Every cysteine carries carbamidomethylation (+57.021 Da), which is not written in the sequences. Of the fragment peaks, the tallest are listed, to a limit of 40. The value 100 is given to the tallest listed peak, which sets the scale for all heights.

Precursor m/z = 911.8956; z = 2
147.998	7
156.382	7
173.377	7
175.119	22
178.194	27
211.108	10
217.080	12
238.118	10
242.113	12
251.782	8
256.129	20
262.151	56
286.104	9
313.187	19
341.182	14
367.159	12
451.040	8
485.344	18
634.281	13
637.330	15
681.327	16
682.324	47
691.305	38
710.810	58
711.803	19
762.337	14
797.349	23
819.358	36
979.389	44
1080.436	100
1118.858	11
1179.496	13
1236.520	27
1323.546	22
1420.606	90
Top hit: VSSEPSGVTCGAGGAEDSR
Probability correct: 0.99
Modifications: only the fixed ones
Calculated monoisotopic mass: 1821.7799 Da
Mass error: -1.8 ppm
Share of listed intensity explained: 68%
Species: Homo sapiens
Precursor neutral mass: 1821.777 Da
What each peak is:
175.12 → y1 +R
262.15 → y2 +S
634.28 → y6
691.31 → y7 +G
762.34 → y8 +A
819.36 → y9 +G
979.39 → y10 +C
1080.44 → y11 +T
1179.50 → y12 +V
1236.52 → y13 +G
1323.55 → y14 +S
1420.61 → y15 +P
710.81 → y15++
256.13 → b3-H2O
217.08 → internal SE
242.11 → internal PSG
341.18 → internal PSGV

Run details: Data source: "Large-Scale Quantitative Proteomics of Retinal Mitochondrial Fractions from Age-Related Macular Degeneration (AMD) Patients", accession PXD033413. The analysed material came from Homo sapiens. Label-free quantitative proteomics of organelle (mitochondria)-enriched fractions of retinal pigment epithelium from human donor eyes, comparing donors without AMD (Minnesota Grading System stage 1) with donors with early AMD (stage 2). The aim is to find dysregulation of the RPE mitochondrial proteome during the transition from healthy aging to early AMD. The sample: material: retinal pigment epithelium, organelle-enriched fraction; clinical group: early AMD (Minnesota Grading System stage 2). The digesting enzyme was trypsin. Instrument: Orbitrap Fusion Lumos.